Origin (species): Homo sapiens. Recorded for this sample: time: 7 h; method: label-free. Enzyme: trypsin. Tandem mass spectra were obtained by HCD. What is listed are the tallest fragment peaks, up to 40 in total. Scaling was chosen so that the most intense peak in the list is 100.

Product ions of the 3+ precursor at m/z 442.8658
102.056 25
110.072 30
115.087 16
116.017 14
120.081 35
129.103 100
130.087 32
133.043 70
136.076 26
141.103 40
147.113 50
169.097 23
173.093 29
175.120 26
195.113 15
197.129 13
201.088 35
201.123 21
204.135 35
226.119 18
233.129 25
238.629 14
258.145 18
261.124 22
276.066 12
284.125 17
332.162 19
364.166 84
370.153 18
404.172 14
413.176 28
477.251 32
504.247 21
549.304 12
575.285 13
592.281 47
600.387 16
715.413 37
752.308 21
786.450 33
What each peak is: [(129.103, "y1-H2O"), (130.087, "y1-NH3"), (133.043, "imm(C(cam))"), (136.076, "imm(Y)"), (147.113, "y1"), (204.135, "y2"), (226.119, "b2-H2O"), (332.162, "internal-PYA"), (364.166, "y3"), (477.251, "y4"), (504.247, "b4"), (575.285, "b5"), (592.281, "y5"), (752.308, "y6")]
Hits:
* DKPYAC[Carbamidomethyl]DIC[Carbamidomethyl]GK - 99%
Formula: C55H87N15O19S2 | Monoisotopic mass: 1325.5744 Da | Error: +0.9 ppm | Share of listed intensity explained: 49% | Bonds covered: 7 of 10 | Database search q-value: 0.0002 | Taxon: Homo sapiens | Measured neutral mass: 1325.576 Da | Order not shown by the fragments: D1-Y4